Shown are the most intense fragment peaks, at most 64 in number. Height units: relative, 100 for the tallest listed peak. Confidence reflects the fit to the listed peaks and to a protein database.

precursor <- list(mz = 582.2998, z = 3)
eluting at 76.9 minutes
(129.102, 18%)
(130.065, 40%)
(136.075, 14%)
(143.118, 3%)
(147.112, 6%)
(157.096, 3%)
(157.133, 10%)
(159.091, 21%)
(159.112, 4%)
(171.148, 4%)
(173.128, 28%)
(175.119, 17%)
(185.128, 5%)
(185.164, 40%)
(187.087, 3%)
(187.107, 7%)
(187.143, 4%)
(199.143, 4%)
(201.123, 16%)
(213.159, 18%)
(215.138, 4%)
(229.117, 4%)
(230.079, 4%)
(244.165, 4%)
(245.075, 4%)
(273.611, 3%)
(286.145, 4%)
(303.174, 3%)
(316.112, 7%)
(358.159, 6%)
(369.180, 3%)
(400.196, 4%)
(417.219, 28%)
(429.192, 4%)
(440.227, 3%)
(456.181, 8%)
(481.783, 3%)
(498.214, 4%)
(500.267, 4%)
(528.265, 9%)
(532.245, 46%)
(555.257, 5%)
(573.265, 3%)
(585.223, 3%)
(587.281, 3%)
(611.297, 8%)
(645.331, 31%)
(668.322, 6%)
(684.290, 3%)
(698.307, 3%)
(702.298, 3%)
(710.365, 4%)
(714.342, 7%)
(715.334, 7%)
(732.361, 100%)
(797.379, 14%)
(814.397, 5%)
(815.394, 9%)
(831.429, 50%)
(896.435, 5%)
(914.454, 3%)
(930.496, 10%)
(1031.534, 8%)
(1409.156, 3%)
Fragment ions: 175.119 [y1 +R] | 303.174 [y2 +Q] | 417.219 [y3 +N] | 532.245 [y4 +D] | 645.331 [y5 +L] | 732.361 [y6 +S] | 831.429 [y7 +V] | 930.496 [y8 +V] | 1031.534 [y9 +T] | 213.159 [b2 +VL] | 528.265 [b5 +EDA] | 714.342 [b6 +W] | 815.394 [b7 +T] | 914.454 [b8 +V] | 400.196 [y3-NH3] | 715.334 [y6-NH3] | 814.397 [y7-NH3] | 797.379 [b7-H2O] | 185.164 [a2] | 500.267 [a5] | 159.112 [int VS-CO] | 171.148 [int VV-CO] | 173.128 [int TV-CO] | 187.107 [int VS] | 199.143 [int VV] | 201.123 [int TV] | 229.117 [int LD] | 230.079 [int DN] | 245.075 [int ED] | 316.112 [int EDA] | 358.159 [int LED] | 159.091 [immonium W]
ID: VLEDAWTVVSLDNQR
ID confidence: 99%
Runners-up: -
Modified residues: none
Elemental formula: C76H121N21O26
Bonds covered: 11 of 14
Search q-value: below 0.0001
Protein: Methionine aminopeptidase 1D, mitochondrial (METAP1D, Q6UB28)
Location: 296-310
Species: Homo sapiens
Measured neutral mass: 1743.878 Da

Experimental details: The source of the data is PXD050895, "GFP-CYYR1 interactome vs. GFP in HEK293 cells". Organism(s): Homo sapiens. Proteins were digested with trypsin. Which instrument and fragmentation? Q Exactive HF-X and HCD.